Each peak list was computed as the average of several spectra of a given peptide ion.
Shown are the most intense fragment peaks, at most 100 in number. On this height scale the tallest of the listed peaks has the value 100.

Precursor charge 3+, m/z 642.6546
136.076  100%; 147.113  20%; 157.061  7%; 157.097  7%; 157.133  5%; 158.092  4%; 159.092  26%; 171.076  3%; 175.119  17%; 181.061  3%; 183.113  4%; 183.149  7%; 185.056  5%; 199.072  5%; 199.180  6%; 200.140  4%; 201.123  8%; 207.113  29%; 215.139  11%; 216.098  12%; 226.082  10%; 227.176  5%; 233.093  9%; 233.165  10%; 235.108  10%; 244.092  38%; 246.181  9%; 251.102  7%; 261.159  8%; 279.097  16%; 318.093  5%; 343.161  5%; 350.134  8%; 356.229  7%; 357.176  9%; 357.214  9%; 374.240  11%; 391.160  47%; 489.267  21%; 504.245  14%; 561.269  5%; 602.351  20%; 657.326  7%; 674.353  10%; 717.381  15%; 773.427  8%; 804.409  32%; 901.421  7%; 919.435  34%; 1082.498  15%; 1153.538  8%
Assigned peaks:
* 147.113 = y1 +K
* 246.181 = y2 +V
* 374.240 = y3 +Q
* 489.267 = y4 +D
* 602.351 = y5 +I
* 717.381 = y6 +D
* 804.409 = y7 +S
* 919.435 = y8 +D
* 1082.498 = y9 +Y
* 1153.538 = y10 +A
* 244.092 = b2 +NE
* 391.160 = b3 +F
* 504.245 = b4 +I
* 674.353 = b6 +IG
* 356.229 = y3-H2O
* 357.214 = y3-NH3
* 901.421 = y8-H2O
* 226.082 = b2-H2O
* 657.326 = b6-NH3
* 216.098 = a2
* 157.097 = int(GV)
* 199.180 = int(II-CO)
* 207.113 = int(AY-CO)
* 227.176 = int(II)
* 233.165 = int(FI-CO)
* 235.108 = int(AY)
* 251.102 = int(YD-CO)
* 261.159 = int(FI)
* 279.097 = int(YD)
* 318.093 = int(DSD)
* 343.161 = int(DQV)
* 350.134 = int(AYD)
* 357.176 = int(IDQ)
* 136.076 = imm. Y
Proposed peptide: NEFIIGVAYDSDIDQVK
Probability correct: 99%
Mods: none
Elemental formula: C86H132N20O30
Cleavages seen: 14 of 16
Source protein: Small-conductance mechanosensitive channel (mscS, P0C0S1)
Protein positions: 186-202
Species: Escherichia coli

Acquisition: The sample is from Escherichia coli. Fragmentation used: HCD.